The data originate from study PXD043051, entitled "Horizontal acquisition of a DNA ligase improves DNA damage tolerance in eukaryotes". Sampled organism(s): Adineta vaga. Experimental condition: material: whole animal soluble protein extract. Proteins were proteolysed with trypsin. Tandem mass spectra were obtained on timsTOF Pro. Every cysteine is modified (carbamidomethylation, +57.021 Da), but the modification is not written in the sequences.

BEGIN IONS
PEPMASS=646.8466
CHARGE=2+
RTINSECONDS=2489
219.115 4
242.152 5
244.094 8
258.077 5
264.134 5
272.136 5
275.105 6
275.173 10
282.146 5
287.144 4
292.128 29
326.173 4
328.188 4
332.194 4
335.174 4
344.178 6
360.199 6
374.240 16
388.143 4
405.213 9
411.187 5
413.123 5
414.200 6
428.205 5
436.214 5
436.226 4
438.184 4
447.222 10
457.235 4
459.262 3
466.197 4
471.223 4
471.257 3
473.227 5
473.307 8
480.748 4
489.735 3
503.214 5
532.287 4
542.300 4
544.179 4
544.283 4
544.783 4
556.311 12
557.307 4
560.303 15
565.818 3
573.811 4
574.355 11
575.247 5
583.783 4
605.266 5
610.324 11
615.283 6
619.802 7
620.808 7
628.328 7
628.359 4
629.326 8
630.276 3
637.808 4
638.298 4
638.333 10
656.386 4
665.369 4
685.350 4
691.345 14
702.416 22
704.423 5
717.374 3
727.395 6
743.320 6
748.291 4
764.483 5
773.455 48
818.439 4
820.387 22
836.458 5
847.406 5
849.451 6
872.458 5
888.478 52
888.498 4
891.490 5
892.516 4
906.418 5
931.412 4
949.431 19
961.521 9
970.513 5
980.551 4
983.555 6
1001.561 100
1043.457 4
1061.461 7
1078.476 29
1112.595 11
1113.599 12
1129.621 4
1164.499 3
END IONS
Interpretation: unidentified